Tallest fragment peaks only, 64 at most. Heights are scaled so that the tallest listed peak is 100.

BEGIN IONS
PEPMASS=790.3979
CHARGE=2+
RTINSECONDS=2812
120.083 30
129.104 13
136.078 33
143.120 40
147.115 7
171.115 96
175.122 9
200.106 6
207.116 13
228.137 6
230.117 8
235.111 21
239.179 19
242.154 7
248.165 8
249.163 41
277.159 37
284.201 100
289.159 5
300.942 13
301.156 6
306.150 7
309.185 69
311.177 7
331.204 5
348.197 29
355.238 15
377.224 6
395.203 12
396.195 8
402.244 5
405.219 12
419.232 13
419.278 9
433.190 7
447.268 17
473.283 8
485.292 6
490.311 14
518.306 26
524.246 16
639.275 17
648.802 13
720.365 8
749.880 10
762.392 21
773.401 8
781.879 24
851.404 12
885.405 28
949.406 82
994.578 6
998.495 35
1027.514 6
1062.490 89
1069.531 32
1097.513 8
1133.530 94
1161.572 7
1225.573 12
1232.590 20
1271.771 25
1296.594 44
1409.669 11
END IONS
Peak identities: 147.115 [y1+], 248.165 [y2+], 395.203 [y3+], 524.246 [y4+], 639.275 [y5+], 949.406 [y9+], 1062.490 [y10+], 1133.530 [y11+], 1296.594 [y12+], 648.802 [y12++], 171.115 [b2+], 284.201 [b3+], 447.268 [b4+], 518.306 [b5+], 129.104 [y1-H2O+], 331.204 [y3-CH4SO+], 885.405 [y9-CH4SO+], 998.495 [y10-CH4SO+], 1069.531 [y11-CH4SO+], 1232.590 [y12-CH4SO+], 143.120 [a2+], 490.311 [a5+], 781.879 [precursor-NH3++], 207.116 [int(YA-CO)], 235.111 [int(YA)], 249.163 [int(LY-CO)], 277.159 [int(LY)], 348.197 [int(LYA)], 136.078 [Y immonium]
Candidates, best first:
  AVLYAIN[-17.0265]GGVDEM[+15.9949]TK (confidence 70%)
  another sequence or form (confidence 30%)
Precursor neutral mass: 1578.781 Da

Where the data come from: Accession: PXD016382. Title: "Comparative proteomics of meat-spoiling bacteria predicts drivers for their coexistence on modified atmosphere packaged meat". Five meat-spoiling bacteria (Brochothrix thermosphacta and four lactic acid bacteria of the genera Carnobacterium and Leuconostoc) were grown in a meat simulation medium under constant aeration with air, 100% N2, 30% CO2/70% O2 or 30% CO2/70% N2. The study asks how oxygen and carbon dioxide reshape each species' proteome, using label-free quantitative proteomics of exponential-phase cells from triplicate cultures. Sample conditions: material: bacterial cells; medium: meat simulation medium; time: exponential growth phase. Proteolytic enzyme: trypsin. For these measurements the instrument was Q Exactive HF-X and fragmentation was done by HCD.